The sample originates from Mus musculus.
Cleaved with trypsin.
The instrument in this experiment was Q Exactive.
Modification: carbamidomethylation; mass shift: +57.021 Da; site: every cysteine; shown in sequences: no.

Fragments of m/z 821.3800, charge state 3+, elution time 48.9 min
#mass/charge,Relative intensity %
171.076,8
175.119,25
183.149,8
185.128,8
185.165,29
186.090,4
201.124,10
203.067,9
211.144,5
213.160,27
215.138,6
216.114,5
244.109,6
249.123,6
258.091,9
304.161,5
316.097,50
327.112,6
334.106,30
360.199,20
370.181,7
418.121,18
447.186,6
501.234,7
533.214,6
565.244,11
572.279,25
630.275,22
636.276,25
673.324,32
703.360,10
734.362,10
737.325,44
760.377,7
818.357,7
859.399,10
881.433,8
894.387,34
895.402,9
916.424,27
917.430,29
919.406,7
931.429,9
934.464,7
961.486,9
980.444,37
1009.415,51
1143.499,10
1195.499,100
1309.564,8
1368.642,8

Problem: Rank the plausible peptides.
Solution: {"LVTSPCCIVTSTYGWTANM(ox)ER": "99%"}

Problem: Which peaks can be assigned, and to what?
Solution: 737.33 (y6+); 980.44 (y8+); 894.39 (y15-NH3++); 673.32 (y6-CH4SO+); 917.43 (y8-CH4SO+ isotope); 185.17 (a2+); 213.16 (b2+); 916.42 (y8-CH4SO+); 636.28 (y5+); 175.12 (y1+); 572.28 (y5-CH4SO+); 630.28 (PCCIV internal); 418.12 (PCC internal); 565.24 (y4+); 1143.50 (y9+); 931.43 (b8+); 818.36 (b7+); 304.16 (y2+)